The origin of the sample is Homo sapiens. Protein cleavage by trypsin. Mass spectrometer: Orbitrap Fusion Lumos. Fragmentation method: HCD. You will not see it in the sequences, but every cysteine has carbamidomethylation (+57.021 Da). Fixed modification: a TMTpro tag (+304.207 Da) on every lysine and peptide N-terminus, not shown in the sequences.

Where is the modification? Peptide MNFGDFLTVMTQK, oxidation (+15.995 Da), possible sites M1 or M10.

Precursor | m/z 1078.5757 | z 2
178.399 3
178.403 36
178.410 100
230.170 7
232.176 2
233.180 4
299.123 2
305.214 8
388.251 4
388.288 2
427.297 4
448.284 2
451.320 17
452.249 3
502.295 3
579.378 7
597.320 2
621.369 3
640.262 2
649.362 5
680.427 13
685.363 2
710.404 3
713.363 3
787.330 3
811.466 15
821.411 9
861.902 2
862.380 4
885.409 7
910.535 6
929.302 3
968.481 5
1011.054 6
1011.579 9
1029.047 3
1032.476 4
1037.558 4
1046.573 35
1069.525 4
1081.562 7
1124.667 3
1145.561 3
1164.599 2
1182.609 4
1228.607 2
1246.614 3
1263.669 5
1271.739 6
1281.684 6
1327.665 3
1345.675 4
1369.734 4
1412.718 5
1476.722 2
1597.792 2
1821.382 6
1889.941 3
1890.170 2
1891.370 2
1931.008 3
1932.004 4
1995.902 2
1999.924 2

The site turns out to be M1: M(ox)NFGDFLTVMTQK. A modification at M1 accounts for y4 at 811.466, b5 at 885.409 and y6 at 1011.579, whereas one at M10 does not.

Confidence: 0.99
Fragment annotation: whole tag = 305.214 | y1 = 451.320 | b1 = 452.249 | b2-CH4SO = 502.295 | y2 = 579.378 | b3-CH4SO = 649.362 | y3 = 680.427 | a3 = 685.363 | b3 = 713.363 | y4 = 811.466 | b5-CH4SO = 821.411 | b5 = 885.409 | y5 = 910.535 | b6-CH4SO = 968.481 | y6 = 1011.579 | b6 = 1032.476 | p-CH4SO++ = 1046.573 | b7-CH4SO = 1081.562 | y7 = 1124.667 | b7 = 1145.561 | b8-CH4SO = 1182.609 | b8-H2O = 1228.607 | b8 = 1246.614 | y8 = 1271.739 | b9-CH4SO = 1281.684 | b9-H2O = 1327.665 | b9 = 1345.675 | y9-NH3 = 1369.734 | b10-CH4SO = 1412.718 | b10 = 1476.722